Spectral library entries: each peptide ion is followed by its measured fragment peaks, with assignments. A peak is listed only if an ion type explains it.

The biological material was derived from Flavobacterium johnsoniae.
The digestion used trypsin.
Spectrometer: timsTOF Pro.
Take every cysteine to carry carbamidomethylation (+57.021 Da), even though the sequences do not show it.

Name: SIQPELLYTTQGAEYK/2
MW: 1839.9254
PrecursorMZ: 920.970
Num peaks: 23
242.149 4 int(IQ)
329.178 31 b3
510.247 5 y4
555.278 4 b5
567.274 23 y5
587.286 3 y10(2+)
668.359 3 b6
695.342 5 y6
753.444 4 a7
763.424 10 b7-H2O
778.373 5 y7-H2O
781.445 20 b7
796.383 8 y7
897.430 14 y8
1045.561 5 b9
1060.492 48 y9
1173.584 22 y10
1286.651 4 y11
1415.686 3 y12
1512.758 100 y13
1622.809 31 y14-H2O
1640.825 51 y14
1840.935 71 precursor
Confidence: 99%

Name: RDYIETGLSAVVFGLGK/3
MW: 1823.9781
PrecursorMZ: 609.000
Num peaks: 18
359.193 5 int(TGLS)
360.229 7 y7(2+)
409.190 6 b7-H2O(2+)
418.200 9 b7(2+)
495.804 6 y10(2+)
515.311 3 y11-H2O(2+)
544.767 7 b10-H2O(2+)
548.282 20 b4
620.377 49 y6
677.320 30 b5
719.437 27 y7
778.374 9 b6
790.479 21 y8
835.398 100 b7
877.511 27 y9
948.472 9 b8
1017.489 6 b9-H2O
1106.536 7 b10
Confidence: 99%